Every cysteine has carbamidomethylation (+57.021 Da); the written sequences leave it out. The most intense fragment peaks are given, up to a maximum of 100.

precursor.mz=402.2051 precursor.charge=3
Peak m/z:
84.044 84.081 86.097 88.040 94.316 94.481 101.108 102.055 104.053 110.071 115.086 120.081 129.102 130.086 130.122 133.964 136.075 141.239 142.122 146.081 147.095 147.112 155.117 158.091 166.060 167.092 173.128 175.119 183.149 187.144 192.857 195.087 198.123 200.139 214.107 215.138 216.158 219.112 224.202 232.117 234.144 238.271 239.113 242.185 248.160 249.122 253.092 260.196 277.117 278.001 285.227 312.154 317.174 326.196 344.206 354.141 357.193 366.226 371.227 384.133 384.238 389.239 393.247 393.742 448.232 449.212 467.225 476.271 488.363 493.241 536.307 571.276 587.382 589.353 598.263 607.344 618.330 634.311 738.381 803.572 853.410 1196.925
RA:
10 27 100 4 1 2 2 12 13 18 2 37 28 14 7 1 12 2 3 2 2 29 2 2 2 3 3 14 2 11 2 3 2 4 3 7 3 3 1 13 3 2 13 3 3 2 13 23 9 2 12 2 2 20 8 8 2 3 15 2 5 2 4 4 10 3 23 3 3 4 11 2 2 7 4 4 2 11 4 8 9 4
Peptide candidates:
1. LTHDMAFELK | 99%
Precursor error: -1.9 ppm
Matched intensity: 68%
Bonds covered: 8 of 9
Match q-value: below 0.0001
Protein: Dehydrogenase/reductase SDR family member 1 (A0A5K4F1L1)
Residues: 193-202
Residues whose order the peaks leave open: L1-T2
What each peak is: 147.11 = y1 | 260.20 = y2 | 389.24 = y3 | 536.31 = y4 | 607.34 = y5 | 738.38 = y6 | 853.41 = y7 | 215.14 = b2 | 467.23 = b4 | 598.26 = b5 | 129.10 = y1-18 | 130.09 = y1-17 | 242.19 = y2-18 | 371.23 = y3-18 | 449.21 = b4-18 | 187.14 = a2 | 219.11 = AF internal | 239.11 = TH internal | 249.12 = FE-28 internal | 253.09 = HD internal | 277.12 = FE internal | 354.14 = THD internal | 384.13 = HDM internal | 84.04 = imm. E-18 | 84.08 = imm. K-17 | 86.10 = imm. L/I | 88.04 = imm. D | 101.11 = imm. K | 102.06 = imm. E | 104.05 = imm. M | 110.07 = imm. H | 120.08 = imm. F

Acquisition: The sample was obtained from Schistosoma mansoni. Dissected worm fragments were sonicated, denatured with RapiGest, reduced, alkylated and trypsin-digested; 700 ng of peptides per run were separated over a 90 min gradient on a Q Exactive HF in positive mode with Top16 DDA. Experimental condition: material: esophageal fragment of adult worm; time: adult, 45 days after mouse infection. Proteolytic enzyme: trypsin. Spectra were acquired on Q Exactive HF.